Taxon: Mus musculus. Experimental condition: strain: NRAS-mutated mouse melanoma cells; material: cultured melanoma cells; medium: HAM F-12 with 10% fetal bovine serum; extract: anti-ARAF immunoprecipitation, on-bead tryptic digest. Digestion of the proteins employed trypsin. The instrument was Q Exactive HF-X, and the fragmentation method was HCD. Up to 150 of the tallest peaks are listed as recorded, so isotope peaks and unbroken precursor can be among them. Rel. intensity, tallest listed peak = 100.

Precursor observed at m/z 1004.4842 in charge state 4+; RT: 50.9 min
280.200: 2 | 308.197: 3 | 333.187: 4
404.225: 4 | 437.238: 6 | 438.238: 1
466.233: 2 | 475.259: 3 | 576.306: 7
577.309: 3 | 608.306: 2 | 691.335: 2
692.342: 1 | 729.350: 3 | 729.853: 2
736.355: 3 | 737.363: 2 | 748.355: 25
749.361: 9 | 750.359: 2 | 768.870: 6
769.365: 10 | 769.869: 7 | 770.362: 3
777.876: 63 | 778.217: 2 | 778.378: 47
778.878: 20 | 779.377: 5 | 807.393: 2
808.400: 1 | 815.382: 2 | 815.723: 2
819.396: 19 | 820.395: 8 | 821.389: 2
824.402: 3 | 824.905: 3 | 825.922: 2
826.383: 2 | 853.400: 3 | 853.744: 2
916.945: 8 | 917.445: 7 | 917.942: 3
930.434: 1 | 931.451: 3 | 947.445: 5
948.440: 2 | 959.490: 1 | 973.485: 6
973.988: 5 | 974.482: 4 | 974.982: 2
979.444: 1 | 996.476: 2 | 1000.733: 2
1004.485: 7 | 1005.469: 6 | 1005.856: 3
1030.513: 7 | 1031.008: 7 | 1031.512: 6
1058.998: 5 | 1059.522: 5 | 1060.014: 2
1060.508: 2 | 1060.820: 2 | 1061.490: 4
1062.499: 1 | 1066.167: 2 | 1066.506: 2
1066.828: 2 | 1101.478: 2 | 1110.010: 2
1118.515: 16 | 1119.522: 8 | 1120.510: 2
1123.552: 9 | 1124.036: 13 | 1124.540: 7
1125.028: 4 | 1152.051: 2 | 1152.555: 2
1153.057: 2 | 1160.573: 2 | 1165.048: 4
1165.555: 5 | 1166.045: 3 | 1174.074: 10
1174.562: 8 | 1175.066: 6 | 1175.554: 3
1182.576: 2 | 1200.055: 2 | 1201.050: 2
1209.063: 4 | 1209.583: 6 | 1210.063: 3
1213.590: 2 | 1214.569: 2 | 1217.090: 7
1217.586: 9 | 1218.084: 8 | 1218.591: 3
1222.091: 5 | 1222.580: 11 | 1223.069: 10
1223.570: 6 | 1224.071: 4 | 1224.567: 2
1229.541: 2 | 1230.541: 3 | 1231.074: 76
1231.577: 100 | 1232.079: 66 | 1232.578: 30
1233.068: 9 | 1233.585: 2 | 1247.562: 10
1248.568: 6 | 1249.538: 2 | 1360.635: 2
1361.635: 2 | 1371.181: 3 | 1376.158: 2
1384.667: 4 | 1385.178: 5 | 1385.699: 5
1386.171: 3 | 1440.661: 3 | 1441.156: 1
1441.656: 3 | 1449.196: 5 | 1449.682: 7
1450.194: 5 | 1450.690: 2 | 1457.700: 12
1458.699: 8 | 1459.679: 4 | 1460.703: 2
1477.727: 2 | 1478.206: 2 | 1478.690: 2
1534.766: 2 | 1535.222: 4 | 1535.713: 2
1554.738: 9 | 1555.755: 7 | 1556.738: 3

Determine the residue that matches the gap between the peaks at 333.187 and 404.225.
Observed 71.038, residue mass 71.037, matched to alanine (A).

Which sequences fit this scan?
{"FREIQQELSSGRSEGQLNGETNPPIEGNQAGDTAASAR": 0.99}

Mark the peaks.
1231.577 is b22++ isotope, 1231.074 is b22++, 1232.079 is b22++ 2nd isotope, 777.876 is y16++, 778.378 is y16++ isotope, 1232.578 is b22++ 3rd isotope, 748.355 is y8+, 778.878 is y16++ 2nd isotope, 819.396 is y9+, 1118.515 is y12+, 1457.700 is y15+, 1222.580 is b22-NH3++, 1247.562 is y13+, 1174.074 is b21++, 769.365 is y16-NH3++, 1123.552 is b20++, 1554.738 is y16+, 749.361 is y8+ isotope, 1458.699 is y15+ isotope, 1119.522 is y12+ isotope, 916.945 is b16++, 820.395 is y9+ isotope, 769.869 is y16-NH3++ isotope, 1030.513 is b18++, 1031.008 is b18++ isotope, 917.445 is b16++ isotope, 1555.755 is y16+ isotope, 576.306 is y6+, 1004.485 is p++++, 437.238 is internal PPIE, 973.485 is b17++, 1248.568 is y13+ isotope, 768.870 is y16-H2O++, 1031.512 is b18++ 2nd isotope, 1385.178 is b25++ isotope, 779.377 is y16++ 3rd isotope, 973.988 is b17++ isotope, 1058.998 is b19++, 1222.091 is b22-H2O++, 947.445 is y10+, 1449.196 is b26++, 1165.555 is b21-H2O++ isotope, 333.187 is y3+, 1061.490 is y11+, 1165.048 is b21-H2O++, 404.225 is y4+, 1384.667 is b25++, 974.482 is b17++ 2nd isotope, 475.259 is y5+, 824.402 is b14++, 1440.661 is y15-NH3+, 917.942 is b16++ 2nd isotope, 1230.541 is y13-NH3+, 1441.656 is y15-NH3+ isotope, 729.350 is y15++, 931.451 is b7+, 853.400 is b23+++, 577.309 is y6+ isotope, 308.197 is internal PPI, 824.905 is b14++ isotope, 974.982 is b17++ 3rd isotope, 691.335 is y7+, 1229.541 is y13-H2O+, 1101.478 is y12-NH3+, 1360.635 is y14+, 1361.635 is y14+ isotope, 1066.506 is b29+++ isotope, 948.440 is y10+ isotope, 1534.766 is b28++, 826.383 is y17-NH3++, 729.853 is y15++ isotope, 466.233 is b7++, 750.359 is y8+ 2nd isotope, 1477.727 is b27++, 1376.158 is b25-NH3++, 1066.167 is b29+++, 930.434 is y10-NH3+, 692.342 is y7+ isotope, 438.238 is internal PPIE isotope, 1062.499 is y11+ isotope